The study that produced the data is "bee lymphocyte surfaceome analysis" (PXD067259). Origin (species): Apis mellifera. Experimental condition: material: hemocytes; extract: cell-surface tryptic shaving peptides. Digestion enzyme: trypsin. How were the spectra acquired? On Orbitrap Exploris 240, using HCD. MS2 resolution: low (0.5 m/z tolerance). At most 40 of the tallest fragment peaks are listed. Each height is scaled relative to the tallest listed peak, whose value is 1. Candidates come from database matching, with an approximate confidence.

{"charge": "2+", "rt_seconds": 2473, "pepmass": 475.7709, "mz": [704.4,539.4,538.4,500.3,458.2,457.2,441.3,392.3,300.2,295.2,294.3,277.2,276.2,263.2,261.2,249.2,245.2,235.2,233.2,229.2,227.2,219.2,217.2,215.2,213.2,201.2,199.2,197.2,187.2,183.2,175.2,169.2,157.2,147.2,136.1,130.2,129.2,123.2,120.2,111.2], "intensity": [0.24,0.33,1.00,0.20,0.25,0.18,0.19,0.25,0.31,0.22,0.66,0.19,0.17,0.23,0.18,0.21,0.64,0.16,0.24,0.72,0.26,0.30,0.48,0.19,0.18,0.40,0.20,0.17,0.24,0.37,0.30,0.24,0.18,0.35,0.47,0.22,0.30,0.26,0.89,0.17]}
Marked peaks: 147.2 -> y(1) | 294.3 -> y(2) | 441.3 -> y(3) | 538.4 -> y(4) | 229.2 -> b(2) | 300.2 -> b(3) | 129.2 -> y(1)-H2O | 276.2 -> y(2)-H2O | 277.2 -> y(2)-NH3 | 201.2 -> a(2) | 120.2 -> Imm-F | 539.4 -> y(4) isotope
Leading candidate: IDAIPFFK, very high
Modified residues: none
Monoisotopic mass: 949.5273 Da
Precursor mass error: -0.1 ppm
Protein match: Laminin subunit beta-2 (LOC726736, A0A7M7H5U2)
Species: Apis mellifera
Precursor neutral mass: 949.527 Da
Residues the ladder does not order: I1-D2